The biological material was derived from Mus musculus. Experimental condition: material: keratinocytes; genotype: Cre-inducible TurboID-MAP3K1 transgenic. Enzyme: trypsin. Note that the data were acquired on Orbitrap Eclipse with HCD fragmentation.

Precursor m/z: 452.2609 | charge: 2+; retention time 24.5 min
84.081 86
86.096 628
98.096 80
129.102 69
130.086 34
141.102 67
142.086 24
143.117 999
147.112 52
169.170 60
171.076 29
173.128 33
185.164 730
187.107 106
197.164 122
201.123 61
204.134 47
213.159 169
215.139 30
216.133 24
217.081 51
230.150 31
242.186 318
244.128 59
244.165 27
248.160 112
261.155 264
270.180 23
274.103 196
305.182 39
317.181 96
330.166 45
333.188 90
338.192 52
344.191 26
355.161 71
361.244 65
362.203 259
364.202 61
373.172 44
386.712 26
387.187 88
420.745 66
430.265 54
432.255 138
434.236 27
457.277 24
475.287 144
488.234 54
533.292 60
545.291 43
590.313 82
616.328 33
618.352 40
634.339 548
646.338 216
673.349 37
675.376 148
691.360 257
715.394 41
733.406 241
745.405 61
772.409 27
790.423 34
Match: [+57.0215]-IVESGTLK (35%)
Annotated peaks: 84.081 = immonium K-NH3 | 86.096 = immonium L/I | 129.102 = y1-H2O | 130.086 = y1-NH3 | 143.117 = a1 | 147.112 = y1 | 201.123 = y4-NH3²⁺ | 242.186 = a2 | 270.180 = b2 | 274.103 = int ESG | 361.244 = y3 | 373.172 = int VESG | 616.328 = y6-H2O | 634.339 = y6 | 715.394 = y7-H2O | 733.406 = y7